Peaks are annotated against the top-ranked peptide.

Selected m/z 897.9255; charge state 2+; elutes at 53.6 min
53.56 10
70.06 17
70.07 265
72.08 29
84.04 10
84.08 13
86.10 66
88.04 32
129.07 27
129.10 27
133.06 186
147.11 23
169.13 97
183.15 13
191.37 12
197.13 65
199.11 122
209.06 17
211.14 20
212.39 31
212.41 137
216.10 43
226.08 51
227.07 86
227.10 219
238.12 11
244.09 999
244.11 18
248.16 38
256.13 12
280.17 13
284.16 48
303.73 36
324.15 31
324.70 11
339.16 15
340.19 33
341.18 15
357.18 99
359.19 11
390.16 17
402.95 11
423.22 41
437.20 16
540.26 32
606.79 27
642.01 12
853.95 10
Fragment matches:
147.11  y1 +K
248.16  y2 +T
540.26  y4 +YE
606.79  y10^2
244.09  b2 +DQ
357.18  b3 +L
129.10  y1-18
359.19  y3-18
226.08  b2-18
227.07  b2-17
339.16  b3-18
437.20  b4-17
88.04  a1
216.10  a2
169.13  PV-28 internal
183.15  LP-28 internal
197.13  PV internal
199.11  PE-28 internal
211.14  LP internal
227.10  PE internal
284.16  PVS internal
324.15  PEP internal
340.19  LPE internal
390.16  PYE internal
423.22  PEPV internal
70.07  immonium P
72.08  immonium V
84.04  immonium E-18
84.08  immonium K-17
86.10  immonium L/I
Top candidate: DQLPEPVSPYEYETK [0.90]
Calculated monoisotopic mass: 1793.8360 Da
Precursor error: +0.3 ppm
Intensity explained: 82%
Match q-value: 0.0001
Observed mass: 1793.836 Da
Stretches of unproven order: D1-Q2, P4-E5, P6-E11, Y12-E13

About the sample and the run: The biological material was derived from Fructobacillus tropaeoli. Experimental condition: strain: CRL 2034; material: cell-free extract; medium: MRSf; time: 24 h growth; extract: size-exclusion chromatography selenium peak fraction, trypsin digest. Protease used: trypsin. The instrument was Q Exactive HF, and the fragmentation method was HCD.